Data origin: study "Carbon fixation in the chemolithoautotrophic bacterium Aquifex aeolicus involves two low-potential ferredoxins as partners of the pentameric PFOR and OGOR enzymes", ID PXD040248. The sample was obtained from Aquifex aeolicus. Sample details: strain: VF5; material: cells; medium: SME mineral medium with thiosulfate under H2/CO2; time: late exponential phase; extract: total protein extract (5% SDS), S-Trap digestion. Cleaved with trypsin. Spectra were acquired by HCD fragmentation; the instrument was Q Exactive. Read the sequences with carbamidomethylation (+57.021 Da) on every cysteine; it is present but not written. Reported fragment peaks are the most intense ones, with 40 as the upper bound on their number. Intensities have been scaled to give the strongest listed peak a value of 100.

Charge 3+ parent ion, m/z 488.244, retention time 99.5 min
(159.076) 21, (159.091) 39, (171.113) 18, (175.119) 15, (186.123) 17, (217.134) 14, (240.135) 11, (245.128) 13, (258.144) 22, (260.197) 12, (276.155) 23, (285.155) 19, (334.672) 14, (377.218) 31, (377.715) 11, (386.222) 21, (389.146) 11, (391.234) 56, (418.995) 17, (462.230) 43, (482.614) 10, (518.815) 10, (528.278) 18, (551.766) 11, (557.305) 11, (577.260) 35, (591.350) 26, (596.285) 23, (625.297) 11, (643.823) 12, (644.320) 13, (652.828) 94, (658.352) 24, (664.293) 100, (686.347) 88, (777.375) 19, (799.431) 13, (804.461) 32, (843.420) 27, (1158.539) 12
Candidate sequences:
* GTLREELSDWEK | 99%
Modifications: none; Chemical formula: C63H99N17O23; Theoretical neutral mass: 1461.7100 Da; Bonds covered: 8 of 11; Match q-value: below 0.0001
Explained peaks: b2 (159.08); immonium W (159.09); y2-H2O (258.14); y2 (276.16); b6-H2O(2+) (334.67); int(SDW) (389.15); y3 (462.23); int(LREE) (528.28); b5 (557.31); y4 (577.26); y9(2+) (596.29); y10-H2O(2+) (643.82); y10-NH3(2+) (644.32); y10(2+) (652.83); a6 (658.35); y5 (664.29); b6 (686.35); y6 (777.38); b7 (799.43)